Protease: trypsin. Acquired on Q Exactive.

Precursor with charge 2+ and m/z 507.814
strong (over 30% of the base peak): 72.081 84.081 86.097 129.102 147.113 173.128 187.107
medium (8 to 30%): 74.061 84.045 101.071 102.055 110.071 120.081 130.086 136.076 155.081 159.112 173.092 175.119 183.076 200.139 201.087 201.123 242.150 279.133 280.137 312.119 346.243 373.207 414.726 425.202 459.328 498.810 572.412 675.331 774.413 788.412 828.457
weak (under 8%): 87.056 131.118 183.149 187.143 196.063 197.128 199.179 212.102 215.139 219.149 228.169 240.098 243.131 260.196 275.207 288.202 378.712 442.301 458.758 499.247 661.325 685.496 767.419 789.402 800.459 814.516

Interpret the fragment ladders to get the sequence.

The uncharged mass of the precursor at m/z 507.814 (2+) is 1013.613 Da.

The y series goes from the C-terminus, and its starting value is water plus a proton (19.018):
y1 147.113: +128.095 = K
y2 275.207: +128.094 = K
y3 346.243: +71.036 = A
y4 459.328: +113.085 = L/I
y5 572.412: +113.084 = L/I
y6 685.496: +113.084 = L/I
Remaining mass between the last y ion and MH+: 329.12 = a gap (residues unknown)

Result: [gap 329.12]LLLAKK, incomplete where a mass is shown. L stands for leucine or isoleucine, which have the same mass.

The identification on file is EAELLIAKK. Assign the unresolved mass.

329.12 Da is EAE, whose residues add up to 329.122.
Peptide mass: 1013.612 Da (calculated).

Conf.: confident
Assigned peaks: y1 +K (147.113), y2 +K (275.207), y3 +A (346.243), y4 +I (459.328), y5 +L (572.412), y6 +L (685.496), b2 +EA (201.087), y1-H2O (129.102), y1-NH3 (130.086), y4-NH3 (442.301), b2-H2O (183.076), b3-H2O (312.119), b4-H2O (425.202), a1 (102.055), a2 (173.092), prec-H2O(2+) (498.810), Imm-E-H2O (84.045), Imm-K-NH3 (84.081), Imm-L/I (86.097)